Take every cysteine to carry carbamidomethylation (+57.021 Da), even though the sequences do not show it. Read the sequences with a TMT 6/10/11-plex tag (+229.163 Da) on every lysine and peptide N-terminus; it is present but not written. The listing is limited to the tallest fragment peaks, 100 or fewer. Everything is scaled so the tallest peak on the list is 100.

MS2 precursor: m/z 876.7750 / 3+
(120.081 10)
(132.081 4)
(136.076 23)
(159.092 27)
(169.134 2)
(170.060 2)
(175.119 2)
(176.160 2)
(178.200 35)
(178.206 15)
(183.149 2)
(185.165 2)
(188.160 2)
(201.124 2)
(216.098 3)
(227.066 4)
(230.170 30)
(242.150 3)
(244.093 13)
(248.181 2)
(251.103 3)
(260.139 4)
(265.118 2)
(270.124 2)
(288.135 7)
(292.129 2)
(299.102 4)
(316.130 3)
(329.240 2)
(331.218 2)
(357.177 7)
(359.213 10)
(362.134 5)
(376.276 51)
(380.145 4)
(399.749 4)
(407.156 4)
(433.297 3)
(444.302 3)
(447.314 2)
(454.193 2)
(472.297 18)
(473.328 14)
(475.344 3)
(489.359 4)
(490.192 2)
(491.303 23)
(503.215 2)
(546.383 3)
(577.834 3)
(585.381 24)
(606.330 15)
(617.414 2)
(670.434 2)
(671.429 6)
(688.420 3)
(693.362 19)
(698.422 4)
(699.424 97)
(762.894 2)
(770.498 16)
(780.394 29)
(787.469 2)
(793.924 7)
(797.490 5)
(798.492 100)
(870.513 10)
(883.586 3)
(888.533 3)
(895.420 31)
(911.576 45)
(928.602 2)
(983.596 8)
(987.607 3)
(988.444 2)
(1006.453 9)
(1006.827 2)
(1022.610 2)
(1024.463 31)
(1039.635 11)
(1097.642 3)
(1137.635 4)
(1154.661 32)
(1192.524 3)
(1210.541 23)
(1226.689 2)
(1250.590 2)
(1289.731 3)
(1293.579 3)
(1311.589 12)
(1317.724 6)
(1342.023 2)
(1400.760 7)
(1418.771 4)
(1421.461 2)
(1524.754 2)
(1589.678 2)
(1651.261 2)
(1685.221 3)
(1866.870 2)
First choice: ELLNVIQDYTWEDSSDDK
Reliability: confident
Elemental formula: C110[13C]8H180N24[15N]2O41; Mass error: +0.9 ppm; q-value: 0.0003; Protein match: VPS35 endosomal protein-sorting factor-like (Vps35l, Q8BWQ6); Protein positions: 800-817; Precursor neutral mass: 2627.303 Da; Order not shown by the fragments: none
Fragment ions:
Imm-Y 136.076
Imm-W 159.092
internal-QD-CO 216.098
intact tag 230.170
internal-IQ 242.150
internal-QD 244.093
internal-TW-CO 260.139
internal-YT 265.118
internal-TW-H2O 270.124
internal-TW 288.135
internal-WE 316.130
a1 331.218
internal-IQD 357.177
b1 359.213
internal-DYT-H2O 362.134
y1 376.276
internal-DYT 380.145
internal-QDY 407.156
a2 444.302
b2 472.297
y2 491.303
b3 585.381
y3 606.330
a4 671.429
y4 693.362
b4 699.424
a5 770.498
y5 780.394
b5 798.492
a6 883.586
y6 895.420
b6 911.576
y7-H2O 1006.453
b7-NH3 1022.610
y7 1024.463
b7 1039.635
b8-NH3 1137.635
b8 1154.661
y8-H2O 1192.524
y8 1210.541
a9 1289.731
y9-H2O 1293.579
y9 1311.589
b9 1317.724
b10-H2O 1400.760
b10 1418.771
y11 1589.678

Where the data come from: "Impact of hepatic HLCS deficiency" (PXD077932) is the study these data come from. The analysed material came from Mus musculus. The sample: run type: fraction series; material: liver; genotype: Hlcs floxed; time: 24 h fasted; tmt mix: eGFP-injected control and iCre-injected Hlcs liver knockout; fraction: 3. Protein digestion was performed with trypsin. Instrument: Orbitrap Fusion Lumos, HCD.